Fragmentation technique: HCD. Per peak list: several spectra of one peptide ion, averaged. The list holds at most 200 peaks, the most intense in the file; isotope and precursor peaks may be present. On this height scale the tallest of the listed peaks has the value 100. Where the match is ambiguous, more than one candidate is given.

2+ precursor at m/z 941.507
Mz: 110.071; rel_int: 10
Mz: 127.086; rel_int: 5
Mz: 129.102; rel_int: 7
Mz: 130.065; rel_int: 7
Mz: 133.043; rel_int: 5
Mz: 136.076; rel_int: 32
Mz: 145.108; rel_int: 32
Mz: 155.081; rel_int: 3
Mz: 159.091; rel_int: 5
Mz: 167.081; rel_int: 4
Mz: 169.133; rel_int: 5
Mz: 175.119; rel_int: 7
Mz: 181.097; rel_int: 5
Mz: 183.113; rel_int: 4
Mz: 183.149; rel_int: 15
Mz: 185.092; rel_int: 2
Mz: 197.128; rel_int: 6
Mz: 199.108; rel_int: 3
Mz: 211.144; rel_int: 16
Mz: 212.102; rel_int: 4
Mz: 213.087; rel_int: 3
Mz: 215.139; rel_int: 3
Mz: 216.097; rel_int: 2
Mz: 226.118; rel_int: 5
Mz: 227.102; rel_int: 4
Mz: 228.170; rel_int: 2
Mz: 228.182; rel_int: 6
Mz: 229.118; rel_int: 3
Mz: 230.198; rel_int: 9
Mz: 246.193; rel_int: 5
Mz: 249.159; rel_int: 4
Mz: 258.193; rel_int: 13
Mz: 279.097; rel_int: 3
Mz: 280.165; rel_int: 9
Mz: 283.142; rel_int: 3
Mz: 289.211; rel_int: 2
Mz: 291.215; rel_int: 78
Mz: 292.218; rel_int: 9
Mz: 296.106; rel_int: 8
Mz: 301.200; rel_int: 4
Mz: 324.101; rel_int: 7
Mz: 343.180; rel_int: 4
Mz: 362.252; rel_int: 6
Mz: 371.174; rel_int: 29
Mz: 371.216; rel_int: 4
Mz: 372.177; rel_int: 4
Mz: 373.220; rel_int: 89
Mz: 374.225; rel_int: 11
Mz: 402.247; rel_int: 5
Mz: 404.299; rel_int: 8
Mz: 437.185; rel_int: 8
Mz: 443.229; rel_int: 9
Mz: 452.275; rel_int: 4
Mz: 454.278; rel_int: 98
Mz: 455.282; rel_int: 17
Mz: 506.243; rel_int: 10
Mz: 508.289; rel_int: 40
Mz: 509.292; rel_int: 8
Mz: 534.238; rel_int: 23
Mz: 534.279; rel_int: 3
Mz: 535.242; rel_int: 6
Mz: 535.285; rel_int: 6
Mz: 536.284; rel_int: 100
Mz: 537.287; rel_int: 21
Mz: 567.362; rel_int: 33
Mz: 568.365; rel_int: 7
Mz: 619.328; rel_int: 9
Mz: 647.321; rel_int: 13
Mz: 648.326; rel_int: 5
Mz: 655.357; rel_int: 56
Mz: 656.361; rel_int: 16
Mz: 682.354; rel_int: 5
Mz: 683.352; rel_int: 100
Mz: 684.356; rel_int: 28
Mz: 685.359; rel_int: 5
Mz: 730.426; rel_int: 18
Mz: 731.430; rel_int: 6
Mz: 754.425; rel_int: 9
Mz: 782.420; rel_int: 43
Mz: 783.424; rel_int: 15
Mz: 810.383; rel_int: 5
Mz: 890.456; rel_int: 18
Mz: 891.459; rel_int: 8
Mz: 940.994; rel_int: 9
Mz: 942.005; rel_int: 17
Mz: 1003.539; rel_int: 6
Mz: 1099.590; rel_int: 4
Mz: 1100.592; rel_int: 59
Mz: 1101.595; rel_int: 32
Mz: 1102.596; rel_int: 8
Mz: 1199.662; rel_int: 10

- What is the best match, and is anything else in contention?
  (+144.10)-IDYFVPLC(+57.02)YIYK(+144.10) - 99%

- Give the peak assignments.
  133.043 immonium C(cam), 136.076 immonium Y, 145.108 intact tag, 169.133 int VP-CO, 183.149 int PL-CO, 197.128 int VP, 211.144 int PL, 230.198 a1, 258.193 b1, 279.097 int DY, 291.215 y1, 292.218 y1 isotope, 296.106 int C(+57.02)Y-CO, 324.101 int C(+57.02)Y, 371.174 int PLC(+57.02), 372.177 int PLC(+57.02) isotope, 373.220 b2, 374.225 b2 isotope, 437.185 int LC(+57.02)Y, 454.278 y2, 455.282 y2 isotope, 508.289 a3, 509.292 a3 isotope, 534.238 int PLC(+57.02)Y, 535.242 int PLC(+57.02)Y isotope, 536.284 b3, 537.287 b3 isotope, 567.362 y3, 568.365 y3 isotope, 647.321 int PLC(+57.02)YI, 648.326 int PLC(+57.02)YI isotope, 655.357 a4, 656.361 a4 isotope, 683.352 b4, 684.356 b4 isotope, 685.359 b4 2nd isotope, 730.426 y4, 731.430 y4 isotope, 754.425 a5, 782.420 b5, 783.424 b5 isotope, 810.383 int PLC(+57.02)YIY, 890.456 y5, 891.459 y5 isotope, 1003.539 y6, 1100.592 y7, 1101.595 y7 isotope, 1102.596 y7 2nd isotope, 1199.662 y8

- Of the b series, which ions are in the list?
  b1, b2, b3, b4 and b5.